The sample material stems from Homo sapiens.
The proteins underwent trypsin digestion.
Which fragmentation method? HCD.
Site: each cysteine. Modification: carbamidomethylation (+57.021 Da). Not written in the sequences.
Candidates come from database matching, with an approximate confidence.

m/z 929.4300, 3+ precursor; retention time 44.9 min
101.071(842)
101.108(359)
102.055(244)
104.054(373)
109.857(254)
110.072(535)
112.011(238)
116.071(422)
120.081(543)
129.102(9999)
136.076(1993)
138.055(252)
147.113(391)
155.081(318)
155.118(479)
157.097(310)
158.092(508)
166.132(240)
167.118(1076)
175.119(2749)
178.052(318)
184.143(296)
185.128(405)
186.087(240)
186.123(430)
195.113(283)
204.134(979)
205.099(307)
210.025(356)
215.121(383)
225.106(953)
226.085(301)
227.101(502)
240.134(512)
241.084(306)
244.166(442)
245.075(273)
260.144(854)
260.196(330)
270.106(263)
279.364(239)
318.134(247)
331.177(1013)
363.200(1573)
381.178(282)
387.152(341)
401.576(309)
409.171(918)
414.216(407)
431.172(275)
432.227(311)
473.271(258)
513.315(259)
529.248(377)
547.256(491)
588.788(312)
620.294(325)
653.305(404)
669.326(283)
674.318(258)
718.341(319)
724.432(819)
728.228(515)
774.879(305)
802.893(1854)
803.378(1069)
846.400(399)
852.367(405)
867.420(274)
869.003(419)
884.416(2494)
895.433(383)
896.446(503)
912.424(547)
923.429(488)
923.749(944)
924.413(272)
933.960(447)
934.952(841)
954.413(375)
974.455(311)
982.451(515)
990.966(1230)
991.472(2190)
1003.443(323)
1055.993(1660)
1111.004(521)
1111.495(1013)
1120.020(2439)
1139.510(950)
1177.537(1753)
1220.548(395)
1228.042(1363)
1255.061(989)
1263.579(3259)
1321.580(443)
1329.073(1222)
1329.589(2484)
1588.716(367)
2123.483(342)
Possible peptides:
1. KMATDEENVYGLEENAQSRQESTR via the M+1 peak - probable
PTMs: none; Matched intensity: 47%; Source protein: GTPase IMAP family member 1 (GIMAP1, Q8WWP7); Taxon: Homo sapiens; Precursor neutral mass: 2785.268 Da (M+1 peak)
Explained peaks: 101.071 -> imm Q | 101.108 -> a(1) | 102.055 -> imm E | 104.054 -> imm M | 136.076 -> imm Y | 158.092 -> y(1)-17 | 175.119 -> y(1) | 186.087 -> int NA | 245.075 -> int DE | 260.144 -> b(2) | 331.177 -> b(3) | 363.200 -> y(3) | 414.216 -> b(4)-18 | 432.227 -> b(4) | 529.248 -> b(5)-18 | 547.256 -> b(5) | 588.788 -> y(10)^2 | 620.294 -> y(5) | 653.305 -> y(11)^2 | 802.893 -> y(14)^2 | 846.400 -> y(7)-17 | 884.416 -> y(15)^2 | 923.429 -> prec-17^3 | 933.960 -> y(16)^2 | 974.455 -> y(8)-17 | 982.451 -> y(17)-17^2 | 990.966 -> y(17)^2 | 991.472 -> y(17)^2+i | 1111.004 -> y(19)-18^2 | 1111.495 -> y(19)-17^2 | 1120.020 -> y(19)^2 | 1177.537 -> y(20)^2 | 1220.548 -> b(11)-18 | 1228.042 -> y(21)^2 | 1255.061 -> y(22)-17^2 | 1263.579 -> y(22)^2 | 1329.073 -> y(23)^2